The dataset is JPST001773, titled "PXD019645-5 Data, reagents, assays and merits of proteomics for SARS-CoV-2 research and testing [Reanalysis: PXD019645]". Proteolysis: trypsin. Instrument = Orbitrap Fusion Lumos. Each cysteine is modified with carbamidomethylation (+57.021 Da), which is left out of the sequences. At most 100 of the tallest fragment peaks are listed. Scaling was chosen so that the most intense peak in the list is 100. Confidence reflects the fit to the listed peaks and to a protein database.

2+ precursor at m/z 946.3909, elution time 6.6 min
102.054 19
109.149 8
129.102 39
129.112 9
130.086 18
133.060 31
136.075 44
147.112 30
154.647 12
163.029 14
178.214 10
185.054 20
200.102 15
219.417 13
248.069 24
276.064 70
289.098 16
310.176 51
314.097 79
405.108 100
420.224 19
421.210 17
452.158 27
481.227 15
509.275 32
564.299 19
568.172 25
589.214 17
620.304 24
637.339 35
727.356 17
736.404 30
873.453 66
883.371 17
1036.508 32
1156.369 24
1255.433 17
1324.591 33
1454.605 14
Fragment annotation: y1 +K 147.112 | y2 +Y 310.176 | y4 +AQ 509.275 | y5 +Q 637.339 | y6 +V 736.404 | y7 +H 873.453 | y8 +Y 1036.508 | y10 +CQ 1324.591 | b2 +DC 276.064 | b3 +E 405.108 | b4 +Y 568.172 | b8 1156.369 | b9 +V 1255.433 | y1-H2O 129.102 | y1-NH3 130.086 | y3-H2O 420.224 | y3-NH3 421.210 | y5-NH3 620.304 | a2 248.069 | internal QA 200.102 | internal CQ 289.098 | internal YCQ 452.158 | internal CQYH 589.214 | imm(E) 102.054 | imm(Y) 136.075
Best hit: DCEYCQYHVQAQYK - 0.99
Mods: only the fixed ones | Elemental formula: C81H114N22O27S2 | Calculated monoisotopic mass: 1890.7665 Da | Precursor mass error: +0.4 ppm | Backbone bonds with an ion: 10 of 13